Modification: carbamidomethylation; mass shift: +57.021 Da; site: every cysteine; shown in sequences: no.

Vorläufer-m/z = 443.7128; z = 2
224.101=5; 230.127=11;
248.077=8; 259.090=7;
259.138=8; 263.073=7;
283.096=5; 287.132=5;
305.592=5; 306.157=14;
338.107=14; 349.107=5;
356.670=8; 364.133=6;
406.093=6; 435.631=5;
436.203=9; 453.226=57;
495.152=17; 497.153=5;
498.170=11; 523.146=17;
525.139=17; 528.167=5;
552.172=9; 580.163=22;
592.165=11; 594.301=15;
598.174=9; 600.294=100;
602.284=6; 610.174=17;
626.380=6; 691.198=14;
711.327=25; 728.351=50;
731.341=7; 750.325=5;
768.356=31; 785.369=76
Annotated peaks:
m/z 306.157: y2
m/z 453.226: y3
m/z 600.294: y4
m/z 728.351: y5
m/z 785.369: y6
m/z 287.132: b3
m/z 436.203: y3-NH3
m/z 711.327: y5-NH3
m/z 259.138: a3
Hits:
- TGQFFMR (99%)
PTMs: none | Error: -6.4 ppm | Intensity explained: 52% | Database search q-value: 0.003 | Protein: Formyltetrahydrofolate deformylase (purU, A0A0H3CE68) | Residues: 39-45 | Neutral mass: 885.411 Da | Cleavage: one end was not made by the enzyme

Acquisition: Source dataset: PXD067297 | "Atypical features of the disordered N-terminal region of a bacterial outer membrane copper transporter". Derived from Caulobacter vibrioides NA1000. Sample conditions: strain: NA1000; medium: PYE. Protein digestion was performed with trypsin. The measurements were made on timsTOF Pro.